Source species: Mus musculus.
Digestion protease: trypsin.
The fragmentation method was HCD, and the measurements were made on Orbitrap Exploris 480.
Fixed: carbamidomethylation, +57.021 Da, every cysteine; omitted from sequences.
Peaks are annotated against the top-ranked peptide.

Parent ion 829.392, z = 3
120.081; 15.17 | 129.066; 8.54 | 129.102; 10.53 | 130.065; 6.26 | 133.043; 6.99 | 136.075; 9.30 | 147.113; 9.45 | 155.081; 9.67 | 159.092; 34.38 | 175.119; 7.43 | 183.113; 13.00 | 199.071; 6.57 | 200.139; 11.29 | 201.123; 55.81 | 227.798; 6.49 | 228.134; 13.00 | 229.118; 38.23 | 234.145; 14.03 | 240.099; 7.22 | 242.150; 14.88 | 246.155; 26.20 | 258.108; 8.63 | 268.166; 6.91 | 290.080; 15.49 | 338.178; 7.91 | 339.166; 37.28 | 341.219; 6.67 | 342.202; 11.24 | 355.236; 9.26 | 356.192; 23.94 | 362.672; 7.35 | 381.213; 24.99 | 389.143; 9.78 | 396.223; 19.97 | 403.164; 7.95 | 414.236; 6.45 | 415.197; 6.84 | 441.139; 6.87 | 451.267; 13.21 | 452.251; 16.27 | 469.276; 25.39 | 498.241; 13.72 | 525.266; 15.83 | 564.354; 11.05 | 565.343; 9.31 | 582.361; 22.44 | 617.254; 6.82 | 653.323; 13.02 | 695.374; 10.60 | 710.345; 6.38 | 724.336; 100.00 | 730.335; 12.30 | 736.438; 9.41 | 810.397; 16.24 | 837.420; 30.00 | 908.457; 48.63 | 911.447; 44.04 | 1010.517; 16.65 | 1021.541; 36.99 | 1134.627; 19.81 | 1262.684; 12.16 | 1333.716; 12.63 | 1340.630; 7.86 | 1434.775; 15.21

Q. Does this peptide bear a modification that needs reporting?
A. No modification to report.

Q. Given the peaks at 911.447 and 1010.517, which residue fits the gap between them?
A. Taking the difference yields 99.070, in agreement with valine (V), residue mass 99.068.

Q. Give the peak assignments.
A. 147.113 -> y1+ +K, 234.145 -> y2+ +S, 381.213 -> y3+ +F, 695.374 -> y6+ +NSI, 810.397 -> y7+ +D, 911.447 -> y8+ +T, 1010.517 -> y9+ +V, 1340.630 -> y13+, 229.118 -> b2+ +DL, 342.202 -> b3+ +L, 730.335 -> b6+ +SDW, 129.102 -> y1-H2O+, 201.123 -> a2+, 389.143 -> int SDW, 415.197 -> int DWL, 120.081 -> imm F, 159.092 -> imm W

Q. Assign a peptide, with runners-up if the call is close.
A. DLLSDWLDSTGGSEVTDNSIFSK
Chance of being right: 0.99
Competing matches: none

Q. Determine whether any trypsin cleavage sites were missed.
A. No missed cleavages.

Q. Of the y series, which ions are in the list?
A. y1, y2, y3, y6, y7, y8, y9 and y13.

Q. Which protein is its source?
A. Cysteine--tRNA ligase, cytoplasmic (Cars1, Q9ER72), residues 275 to 297.

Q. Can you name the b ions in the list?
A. b2, b3 and b6.